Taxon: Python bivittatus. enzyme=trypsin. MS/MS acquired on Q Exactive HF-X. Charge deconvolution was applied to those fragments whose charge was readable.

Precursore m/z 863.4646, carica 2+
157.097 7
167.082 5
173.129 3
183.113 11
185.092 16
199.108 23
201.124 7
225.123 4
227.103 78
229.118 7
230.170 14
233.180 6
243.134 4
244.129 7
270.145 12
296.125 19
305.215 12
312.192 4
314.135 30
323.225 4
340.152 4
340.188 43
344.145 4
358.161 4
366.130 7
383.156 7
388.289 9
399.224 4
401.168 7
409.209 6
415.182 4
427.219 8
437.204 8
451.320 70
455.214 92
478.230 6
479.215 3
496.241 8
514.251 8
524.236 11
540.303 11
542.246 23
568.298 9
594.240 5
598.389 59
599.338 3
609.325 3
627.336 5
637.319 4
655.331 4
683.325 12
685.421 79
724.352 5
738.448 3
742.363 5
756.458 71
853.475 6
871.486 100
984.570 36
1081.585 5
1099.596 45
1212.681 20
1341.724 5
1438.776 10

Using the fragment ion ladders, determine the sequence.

The precursor m/z of 863.4646 at charge 2+ translates to a neutral mass of 1724.915 Da.

Stepping through the y ions from the C-terminus, beginning from water plus a proton (19.018):
y1 451.320: +432.302 = K(+304.21)
y2 598.389: +147.069 = F
y3 685.421: +87.032 = S
y4 756.458: +71.037 = A
y5 871.486: +115.028 = D
y6 984.570: +113.084 = L/I
y7 1099.596: +115.026 = D
y8 1212.681: +113.085 = L/I
y9 1341.724: +129.043 = E
y10 1438.776: +97.052 = P
From: last y ion; to: whole peptide (MH+); difference: 287.15 = a gap that may be M + R, or T + W (this step gives no order)

b series | from N-terminus | start H+ (1.007):
b2 201.124: +200.117 = a gap that may be L/I + S, or T + V (this step gives no order)
b(n) 514.251: +313.127 = an unresolved gap
b(n) 627.336: +113.085 = L/I
b(n) 742.363: +115.027 = D

Between the cleavages of b 201.124 and y 1438.776, by the precursor mass: 87.03 = S

Partial sequence: <gap 200.117>SPELDLDASFK[TMTpro]. L stands for leucine or isoleucine, which have the same mass.

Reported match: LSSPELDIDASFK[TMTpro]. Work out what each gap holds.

Gap 200.117 -> LS (200.116)
Whole peptide: calculated 1724.916 Da, measured 1724.915.

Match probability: 99%
Annotated peaks: 157.097 int. SP-CO, 167.082 int. SP-H2O, 173.129 a2, 183.113 b2-H2O, 185.092 int. SP, 199.108 int. PE-CO, 201.124 b2, 225.123 int. EL-H2O, 227.103 int. PE, 229.118 int. LD, 243.134 int. EL, 270.145 b3-H2O, 296.125 int. SPE-H2O, 305.215 tag ion, 314.135 int. SPE, 340.152 int. ELD-H2O, 340.188 int. PEL, 344.145 int. DID, 358.161 int. ELD, 401.168 int. SSPE, 415.182 int. DIDA, 427.219 int. SPEL, 451.320 y1, 455.214 int. PELD, 496.241 b5-H2O, 514.251 b5, 568.298 int. PELDI, 598.389 y2, 599.338 a6, 609.325 b6-H2O, 627.336 b6, 683.325 int. PELDID, 685.421 y3, 724.352 b7-H2O, 738.448 y4-H2O, 742.363 b7, 756.458 y4, 853.475 y5-H2O, 871.486 y5, 984.570 y6, 1081.585 y7-H2O, 1099.596 y7, 1212.681 y8, 1341.724 y9, 1438.776 y10